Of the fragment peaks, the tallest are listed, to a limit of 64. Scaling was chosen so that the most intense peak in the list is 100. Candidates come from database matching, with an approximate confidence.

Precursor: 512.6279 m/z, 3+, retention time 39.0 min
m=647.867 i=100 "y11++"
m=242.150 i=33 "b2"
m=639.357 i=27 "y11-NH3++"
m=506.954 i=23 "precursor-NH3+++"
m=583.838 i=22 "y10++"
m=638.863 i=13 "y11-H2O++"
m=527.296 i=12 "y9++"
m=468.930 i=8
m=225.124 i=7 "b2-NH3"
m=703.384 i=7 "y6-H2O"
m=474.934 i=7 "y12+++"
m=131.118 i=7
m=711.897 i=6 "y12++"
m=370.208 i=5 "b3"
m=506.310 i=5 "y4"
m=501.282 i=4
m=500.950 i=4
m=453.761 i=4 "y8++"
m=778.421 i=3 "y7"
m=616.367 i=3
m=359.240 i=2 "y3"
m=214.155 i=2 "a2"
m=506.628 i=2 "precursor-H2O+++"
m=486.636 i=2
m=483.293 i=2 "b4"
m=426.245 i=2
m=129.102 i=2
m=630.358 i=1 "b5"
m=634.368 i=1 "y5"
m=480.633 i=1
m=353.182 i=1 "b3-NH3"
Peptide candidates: {"LQQLFKGSQFAIR": 0.99}
Modifications: none
Chemical formula: C71H114N20O18
Precursor mass error: -0.1 ppm
Backbone bonds with an ion: 9 of 12
Precursor neutral mass: 1534.862 Da
Order not shown by the fragments: G7-S8, A11-R13

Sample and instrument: Experimental condition: run type: standard. The fragmentation method was HCD. The peptides are synthetic standards.